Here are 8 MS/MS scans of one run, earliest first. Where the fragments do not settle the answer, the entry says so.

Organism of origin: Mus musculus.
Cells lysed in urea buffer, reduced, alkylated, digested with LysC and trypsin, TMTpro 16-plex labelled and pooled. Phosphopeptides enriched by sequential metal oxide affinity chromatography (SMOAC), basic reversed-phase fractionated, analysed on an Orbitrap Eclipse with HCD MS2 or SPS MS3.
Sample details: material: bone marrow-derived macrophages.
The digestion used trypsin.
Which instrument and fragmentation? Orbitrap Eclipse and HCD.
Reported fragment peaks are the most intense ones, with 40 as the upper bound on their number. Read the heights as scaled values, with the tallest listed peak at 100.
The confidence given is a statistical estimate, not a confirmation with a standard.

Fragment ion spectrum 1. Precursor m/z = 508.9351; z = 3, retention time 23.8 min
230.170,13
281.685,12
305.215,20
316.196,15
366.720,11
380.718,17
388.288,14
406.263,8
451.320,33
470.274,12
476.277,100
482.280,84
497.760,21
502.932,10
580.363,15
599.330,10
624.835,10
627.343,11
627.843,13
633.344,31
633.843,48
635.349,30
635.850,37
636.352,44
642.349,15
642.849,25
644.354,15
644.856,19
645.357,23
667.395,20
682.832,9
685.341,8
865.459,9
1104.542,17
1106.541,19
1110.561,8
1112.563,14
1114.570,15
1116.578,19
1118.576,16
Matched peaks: 476.277 -> parent-H3PO4+++ | 451.320 -> y1 | 667.395 -> y3 | 305.215 -> tag ion | 380.718 -> b4-H3PO4++ | 316.196 -> b3-H3PO4++ | 580.363 -> y2 | 281.685 -> b2++ | 502.932 -> parent-H2O+++ | 865.459 -> y5-H3PO4 | 406.263 -> b1
Candidates, best first:
* [+304.2071]-TRS[+79.9663]ESEK[+304.2071] - almost certain

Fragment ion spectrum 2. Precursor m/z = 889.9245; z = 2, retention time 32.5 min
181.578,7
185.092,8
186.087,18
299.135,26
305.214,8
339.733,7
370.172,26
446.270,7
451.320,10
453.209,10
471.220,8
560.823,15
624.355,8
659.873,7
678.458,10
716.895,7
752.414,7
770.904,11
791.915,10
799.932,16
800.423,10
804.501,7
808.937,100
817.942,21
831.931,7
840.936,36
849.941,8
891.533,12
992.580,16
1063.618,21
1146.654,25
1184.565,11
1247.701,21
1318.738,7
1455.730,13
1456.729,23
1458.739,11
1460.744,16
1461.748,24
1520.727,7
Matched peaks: 840.936 -> parent-H3PO4++ | 370.172 -> b4 | 299.135 -> b3 | 1063.618 -> y8-H3PO4 | 992.580 -> y7-H3PO4 | 891.533 -> y6-H3PO4 | 453.209 -> b5-H2O | 678.458 -> y3 | 451.320 -> y1 | 305.214 -> tag ion | 185.092 -> b2 | 471.220 -> b5 | 804.501 -> y5-H3PO4
Candidates, best first:
* [+42.0106]-AANATM[+15.9949]ATSGS[+79.9663]ARK[+304.2071] - highly likely
* [+42.0106]-AANATM[+15.9949]ATS[+79.9663]GSARK[+304.2071] - less likely
Positional isomers that this scan does not fully resolve.

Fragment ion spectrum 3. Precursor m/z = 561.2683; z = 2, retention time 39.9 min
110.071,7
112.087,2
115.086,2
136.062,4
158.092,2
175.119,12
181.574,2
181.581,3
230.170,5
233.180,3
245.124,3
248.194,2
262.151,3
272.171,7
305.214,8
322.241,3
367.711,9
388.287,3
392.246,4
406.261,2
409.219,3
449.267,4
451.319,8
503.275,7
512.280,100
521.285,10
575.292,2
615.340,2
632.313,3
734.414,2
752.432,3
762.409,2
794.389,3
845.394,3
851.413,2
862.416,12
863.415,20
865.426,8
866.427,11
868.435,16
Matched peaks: 512.280 -> parent-H3PO4++ | 175.119 -> y1 | 305.214 -> tag ion | 392.246 -> b1 | 449.267 -> b2 | 632.313 -> y6-H3PO4 | 245.124 -> y2-NH3 | 409.219 -> y3 | 262.151 -> y2 | 158.092 -> y1-NH3 | 575.292 -> y5-H3PO4 | 762.409 -> b5-H3PO4 | 112.087 -> Imm-R-NH3 | 615.340 -> b4-H3PO4
Candidates, best first:
* [+304.2071]-SGPS[+79.9663]FSR - almost certain

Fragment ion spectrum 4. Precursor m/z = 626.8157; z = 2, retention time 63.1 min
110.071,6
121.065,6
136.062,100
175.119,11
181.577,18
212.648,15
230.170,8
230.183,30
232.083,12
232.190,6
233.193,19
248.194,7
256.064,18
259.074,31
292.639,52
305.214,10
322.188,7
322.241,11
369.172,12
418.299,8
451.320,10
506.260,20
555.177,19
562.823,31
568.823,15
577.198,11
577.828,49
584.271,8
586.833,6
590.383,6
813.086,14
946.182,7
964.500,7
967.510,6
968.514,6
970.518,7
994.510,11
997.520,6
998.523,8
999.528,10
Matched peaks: 577.828 -> parent-H3PO4++ | 175.119 -> y1 | 305.214 -> tag ion | 418.299 -> b1 | 322.188 -> y2 | 590.383 -> b3
Candidates, best first:
* [+304.2071]-ITASS[+79.9663]SFR - less likely
* [+304.2071]-ITASSS[+79.9663]FR - less likely
* [+304.2071]-ITAS[+79.9663]SSFR - less likely
Positional isomers that this scan does not fully resolve.

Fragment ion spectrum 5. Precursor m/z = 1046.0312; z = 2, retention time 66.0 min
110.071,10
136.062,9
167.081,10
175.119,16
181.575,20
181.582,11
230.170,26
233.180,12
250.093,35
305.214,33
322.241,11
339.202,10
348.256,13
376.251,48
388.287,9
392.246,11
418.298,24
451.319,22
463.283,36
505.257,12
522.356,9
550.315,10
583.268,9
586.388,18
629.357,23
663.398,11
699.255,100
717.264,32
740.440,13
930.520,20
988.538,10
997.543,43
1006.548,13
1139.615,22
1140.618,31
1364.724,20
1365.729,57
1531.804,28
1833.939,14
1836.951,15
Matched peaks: 376.251 -> b1 | 463.283 -> b2 | 305.214 -> tag ion | 1140.618 -> y10 M+1 | 629.357 -> b4-H3PO4 | 1139.615 -> y10 | 1364.724 -> y12 | 175.119 -> y1 | 740.440 -> y6 | 348.256 -> a1 | 339.202 -> internal QPL
Candidates, best first:
* [+304.2071]-ASPS[+79.9663]PQPSSQPLQINR - highly likely

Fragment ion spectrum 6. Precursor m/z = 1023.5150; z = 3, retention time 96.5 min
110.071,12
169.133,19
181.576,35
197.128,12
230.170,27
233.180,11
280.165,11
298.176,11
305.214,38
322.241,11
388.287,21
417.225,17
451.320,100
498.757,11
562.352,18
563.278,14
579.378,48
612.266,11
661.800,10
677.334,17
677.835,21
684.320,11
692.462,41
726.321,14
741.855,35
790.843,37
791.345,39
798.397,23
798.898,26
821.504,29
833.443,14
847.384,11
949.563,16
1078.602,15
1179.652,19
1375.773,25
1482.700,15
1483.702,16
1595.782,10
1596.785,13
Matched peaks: 451.320 -> y1 | 579.378 -> y2 | 692.462 -> y3 | 791.345 -> b10++ M+1 | 305.214 -> tag ion | 790.843 -> b10++ | 741.855 -> b10-H3PO4++ | 821.504 -> y4 | 798.898 -> b11-H3PO4++ M+1 | 1375.773 -> y9 | 798.397 -> b11-H3PO4++ | 677.835 -> b9-H3PO4++ M+1 | 169.133 -> internal PV-CO | 1179.652 -> y7 | 562.352 -> y2-NH3 | 677.334 -> b9-H3PO4++ | 417.225 -> b5-H3PO4++ | 949.563 -> y5 | 1483.702 -> b10-H3PO4 M+1 | 1078.602 -> y6 | 1482.700 -> b10-H3PO4 | 563.278 -> b7-H3PO4++ | 726.321 -> b9++ | 833.443 -> b5-H3PO4 | 1596.785 -> b11-H3PO4 M+1 | 197.128 -> internal PV | 847.384 -> b11++ | 498.757 -> b6-H3PO4++ | 280.165 -> internal PVT-H2O | 298.176 -> internal PVT | 684.320 -> internal PVTEQE | 612.266 -> b7++ | 1595.782 -> b11-H3PO4 | 661.800 -> b8++
Candidates, best first:
* [+304.2071]-SERSS[+79.9663]YEVEELPVTEQELQK[+304.2071] - about even
* [+304.2071]-S[+79.9663]ERSSYEVEELPVTEQELQK[+304.2071] - less likely
* [+304.2071]-SERS[+79.9663]SYEVEELPVTEQELQK[+304.2071] - less likely
Positional isomers that this scan does not fully resolve.

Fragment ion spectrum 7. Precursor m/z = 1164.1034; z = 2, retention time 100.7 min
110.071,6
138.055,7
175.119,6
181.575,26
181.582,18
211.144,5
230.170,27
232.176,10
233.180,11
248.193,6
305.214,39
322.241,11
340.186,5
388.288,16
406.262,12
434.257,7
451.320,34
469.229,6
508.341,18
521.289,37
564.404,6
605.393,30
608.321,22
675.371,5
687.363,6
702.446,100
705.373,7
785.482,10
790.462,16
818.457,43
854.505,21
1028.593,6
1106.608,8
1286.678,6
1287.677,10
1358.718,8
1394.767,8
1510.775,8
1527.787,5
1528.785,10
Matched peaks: 702.446 -> y4 | 818.457 -> b5 | 305.214 -> tag ion | 521.289 -> b2 | 451.320 -> y1 | 605.393 -> y3 | 608.321 -> b3 | 508.341 -> y2 | 790.462 -> a5 | 406.262 -> b1 | 785.482 -> y5-H3PO4 | 705.373 -> b4 | 1028.593 -> b7 | 469.229 -> internal PLEE | 687.363 -> b4-H2O | 1286.678 -> b9 | 211.144 -> internal PL | 1527.787 -> b12-H3PO4 | 340.186 -> internal PLE
Candidates, best first:
* [+304.2071]-TDSPLPLEEAST[+79.9663]PPGK[+304.2071] - highly likely
* [+304.2071]-TDSPLPLEEAS[+79.9663]TPPGK[+304.2071] - less likely
Positional isomers that this scan does not fully resolve.

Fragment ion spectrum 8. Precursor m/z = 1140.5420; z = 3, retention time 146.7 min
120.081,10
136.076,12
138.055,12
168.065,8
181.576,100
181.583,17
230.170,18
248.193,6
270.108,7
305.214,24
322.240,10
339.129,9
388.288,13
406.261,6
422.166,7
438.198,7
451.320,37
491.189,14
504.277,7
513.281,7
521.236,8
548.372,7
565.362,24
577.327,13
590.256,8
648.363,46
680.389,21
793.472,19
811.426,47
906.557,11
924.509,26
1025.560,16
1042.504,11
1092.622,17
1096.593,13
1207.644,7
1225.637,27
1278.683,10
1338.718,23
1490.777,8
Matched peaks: 811.426 -> b5 | 648.363 -> b4 | 451.320 -> y1 | 1225.637 -> b9 | 924.509 -> b6 | 565.362 -> y2 | 305.214 -> tag ion | 1338.718 -> b10 | 680.389 -> y3 | 793.472 -> y4 | 1092.622 -> y7 | 1025.560 -> b7 | 577.327 -> b3 | 1096.593 -> b8 | 136.076 -> Imm-Y | 906.557 -> y5 | 1278.683 -> y9 | 1207.644 -> y8 | 270.108 -> internal PDG | 406.261 -> b1
Candidates, best first:
* [+304.2071]-TGNAYLTAELST[+79.9663]PDGS[+79.9663]VADGEILDNK[+304.2071] - about even
* [+304.2071]-TGNAYLTAELS[+79.9663]T[+79.9663]PDGSVADGEILDNK[+304.2071] - less likely
* [+304.2071]-TGNAYLTAELS[+79.9663]TPDGS[+79.9663]VADGEILDNK[+304.2071] - less likely
Positional isomers that this scan does not fully resolve.